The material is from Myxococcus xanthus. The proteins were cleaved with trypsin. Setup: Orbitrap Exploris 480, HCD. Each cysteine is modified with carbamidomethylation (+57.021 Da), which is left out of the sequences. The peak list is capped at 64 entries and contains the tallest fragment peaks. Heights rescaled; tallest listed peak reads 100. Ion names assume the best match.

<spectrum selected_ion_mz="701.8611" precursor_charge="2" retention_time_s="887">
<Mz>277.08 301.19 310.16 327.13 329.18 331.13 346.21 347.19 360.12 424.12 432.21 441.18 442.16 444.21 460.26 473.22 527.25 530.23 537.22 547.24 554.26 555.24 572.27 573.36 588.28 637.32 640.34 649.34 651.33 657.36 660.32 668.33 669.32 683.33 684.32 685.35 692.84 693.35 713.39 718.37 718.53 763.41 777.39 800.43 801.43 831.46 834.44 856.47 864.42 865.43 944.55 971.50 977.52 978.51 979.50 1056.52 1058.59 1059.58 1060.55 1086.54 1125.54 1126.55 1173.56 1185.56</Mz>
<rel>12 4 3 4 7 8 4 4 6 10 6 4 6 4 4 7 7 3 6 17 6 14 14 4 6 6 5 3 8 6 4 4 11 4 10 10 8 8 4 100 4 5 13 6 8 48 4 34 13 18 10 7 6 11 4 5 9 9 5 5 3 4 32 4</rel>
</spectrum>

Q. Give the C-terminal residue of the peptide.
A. Lysine, K.

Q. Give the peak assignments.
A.
329.18: y3-H2O
347.19: y3
432.21: b4
547.24: b5
573.36: y5
651.33: y12++
693.35: prec-NH3++
856.47: y8
971.50: y9
1056.52: b10
1086.54: y10
1173.56: y11
1185.56: b11

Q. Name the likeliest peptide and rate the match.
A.
* TKSDDPGELIEAK [strong]

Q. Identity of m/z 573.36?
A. It is y5 at m/z 573.36: the last 5 residues (LIEAK), charge 1+.